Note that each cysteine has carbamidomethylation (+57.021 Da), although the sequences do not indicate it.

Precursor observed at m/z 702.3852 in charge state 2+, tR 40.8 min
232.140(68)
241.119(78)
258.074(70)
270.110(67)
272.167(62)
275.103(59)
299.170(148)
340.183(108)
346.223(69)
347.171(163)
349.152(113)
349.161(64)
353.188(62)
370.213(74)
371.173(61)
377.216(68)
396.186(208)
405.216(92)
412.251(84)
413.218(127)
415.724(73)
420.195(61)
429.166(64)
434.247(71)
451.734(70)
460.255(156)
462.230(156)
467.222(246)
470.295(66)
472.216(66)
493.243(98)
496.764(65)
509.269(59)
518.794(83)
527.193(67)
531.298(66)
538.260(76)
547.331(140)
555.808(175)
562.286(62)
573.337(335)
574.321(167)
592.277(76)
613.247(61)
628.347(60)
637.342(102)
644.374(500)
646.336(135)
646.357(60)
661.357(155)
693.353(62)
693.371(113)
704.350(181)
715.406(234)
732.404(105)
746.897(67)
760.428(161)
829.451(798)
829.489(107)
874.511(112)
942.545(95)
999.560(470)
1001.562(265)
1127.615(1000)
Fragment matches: y2 = 232.140; y3 = 347.171; y4 = 460.255; y5 = 573.337; y6 = 644.374; y7 = 715.406; y8 = 829.451; y9 = 942.545; y10 = 999.560; y11 = 1127.615; b3 = 405.216; b4 = 462.230; y11-NH3^2+ = 555.808; y12-NH3^2+ = 637.342; a3 = 377.216; p-H2O^2+ = 693.371; int. QGL = 299.170; int. YQG = 349.152; int. QGLN = 413.218
Sequence: IYQGLNAALLDGR 99%
Mods: none
Elemental formula: C62H102N18O19
Monoisotopic mass: 1402.7569 Da
Bonds covered: 10 of 12
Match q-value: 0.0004
From protein: Vitamin B12 receptor (CCNA_01826, A0A0H3C7I0)
Taxon: Caulobacter vibrioides
Measured neutral mass: 1402.756 Da

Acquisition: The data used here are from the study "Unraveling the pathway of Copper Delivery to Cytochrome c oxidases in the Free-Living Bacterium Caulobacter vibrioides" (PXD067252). Biological source: Caulobacter vibrioides NA1000. Sample conditions: strain: NA1000; material: whole cells. The enzyme used for digestion was trypsin. The spectra were recorded on timsTOF Pro.